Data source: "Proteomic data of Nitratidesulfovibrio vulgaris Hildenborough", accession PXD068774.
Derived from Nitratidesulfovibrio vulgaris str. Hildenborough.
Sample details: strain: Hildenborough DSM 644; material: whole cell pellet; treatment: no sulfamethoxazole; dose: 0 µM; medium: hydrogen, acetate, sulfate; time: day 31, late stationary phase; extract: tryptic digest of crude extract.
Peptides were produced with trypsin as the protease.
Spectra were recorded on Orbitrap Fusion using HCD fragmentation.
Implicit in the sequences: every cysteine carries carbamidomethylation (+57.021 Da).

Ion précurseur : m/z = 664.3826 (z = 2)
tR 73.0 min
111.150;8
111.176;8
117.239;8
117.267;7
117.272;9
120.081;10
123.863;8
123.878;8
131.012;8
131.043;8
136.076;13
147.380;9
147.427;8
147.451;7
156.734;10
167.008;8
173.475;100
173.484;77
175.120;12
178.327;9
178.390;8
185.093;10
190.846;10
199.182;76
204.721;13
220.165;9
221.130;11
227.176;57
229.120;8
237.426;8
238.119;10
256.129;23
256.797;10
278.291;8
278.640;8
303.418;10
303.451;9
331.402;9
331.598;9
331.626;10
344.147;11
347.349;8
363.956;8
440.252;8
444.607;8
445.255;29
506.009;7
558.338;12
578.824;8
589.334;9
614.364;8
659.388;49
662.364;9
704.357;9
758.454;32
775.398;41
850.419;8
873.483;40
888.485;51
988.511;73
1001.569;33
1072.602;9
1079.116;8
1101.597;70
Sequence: LLLDDVTIAGAAR
Conf.: 99%
Modifications: none | Calculated monoisotopic mass: 1326.7507 Da | Bond coverage: 8 of 12 | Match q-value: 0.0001 | Protein match: Multiphosphoryl transfer protein, putative (DVU_0981, Q72DE8) | Taxon: Nitratidesulfovibrio vulgaris | Measured neutral mass: 1326.751 Da | Order taken from the database: A9-A12
Peak assignments:
175.120 y1+
199.182 a2+
227.176 b2+
344.147 int(LDD)
445.255 y5+
558.338 y6+
659.388 y7+
758.454 y8+
873.483 y9+
988.511 y10+
1101.597 y11+
Apparently also in the isolation window: SPAALLADSDLVR, charge 2, m/z 664.36; its peaks: b2+ 185.093, b3+ 256.129, b5+ 440.252, y5+ 589.334, y6+ 704.357, y7+ 775.398, y8+ 888.485, y9+ 1001.569, y10+ 1072.602